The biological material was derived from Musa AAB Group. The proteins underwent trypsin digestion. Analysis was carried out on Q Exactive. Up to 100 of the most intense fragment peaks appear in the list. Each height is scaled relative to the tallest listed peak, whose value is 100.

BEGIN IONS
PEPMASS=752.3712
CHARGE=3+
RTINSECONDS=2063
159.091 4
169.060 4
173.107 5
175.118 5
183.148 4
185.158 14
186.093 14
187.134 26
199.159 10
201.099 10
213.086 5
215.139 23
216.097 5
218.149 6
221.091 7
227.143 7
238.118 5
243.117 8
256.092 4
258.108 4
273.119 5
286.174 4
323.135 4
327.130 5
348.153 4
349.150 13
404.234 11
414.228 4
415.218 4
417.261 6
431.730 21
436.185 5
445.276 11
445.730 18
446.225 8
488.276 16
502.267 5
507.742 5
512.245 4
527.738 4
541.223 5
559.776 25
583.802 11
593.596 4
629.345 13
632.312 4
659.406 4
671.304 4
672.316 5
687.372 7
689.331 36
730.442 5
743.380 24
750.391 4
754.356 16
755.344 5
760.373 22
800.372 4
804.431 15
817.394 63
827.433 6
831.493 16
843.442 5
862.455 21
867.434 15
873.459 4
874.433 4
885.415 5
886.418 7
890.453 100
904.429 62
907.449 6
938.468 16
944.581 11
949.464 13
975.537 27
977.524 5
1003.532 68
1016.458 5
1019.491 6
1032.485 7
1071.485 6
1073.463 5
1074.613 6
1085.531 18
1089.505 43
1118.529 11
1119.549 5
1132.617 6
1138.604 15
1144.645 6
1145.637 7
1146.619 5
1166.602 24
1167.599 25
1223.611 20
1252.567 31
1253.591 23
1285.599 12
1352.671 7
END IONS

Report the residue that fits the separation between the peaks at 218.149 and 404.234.
The residue mass of tryptophan (W) is 186.079, which matches the gap of 186.085.

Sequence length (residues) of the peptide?
A total of 20 residues.

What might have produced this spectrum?
IFRPDNFIYGQSGAGNNWAK
Estimated confidence: very strong
Lower-ranked matches: none in contention

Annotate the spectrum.
218.149 y2, 404.234 y3, 632.312 y5, 689.331 y6, 760.373 y7, 817.394 y8, 904.429 y9, 1032.485 y10, 1089.505 y11, 1252.567 y12, 417.261 b3, 629.345 b5, 743.380 b6, 890.453 b7, 445.730 b7++, 1003.532 b8, 502.267 b8++, 1166.602 b9, 583.802 b9++, 1223.611 b10, 1019.491 b18++, 672.316 y6-NH3, 800.372 y8-NH3, 886.418 y9-H2O, 507.742 y10-H2O++, 1071.485 y11-H2O, 862.455 a7, 975.537 a8, 1138.604 a9, 213.086 int. PD, 216.097 int. QS, 221.091 int. YG, 273.119 int. GQS, 327.130 int. PDN, 349.150 int. YGQ, 436.185 int. YGQS, 159.091 imm. W, 1167.599 b9 isotope

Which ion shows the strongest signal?
The peak at m/z 890.453 is assigned to b7, which represents the first 7 residues (IFRPDNF), charge 1+.

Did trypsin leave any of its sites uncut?
Count: 0.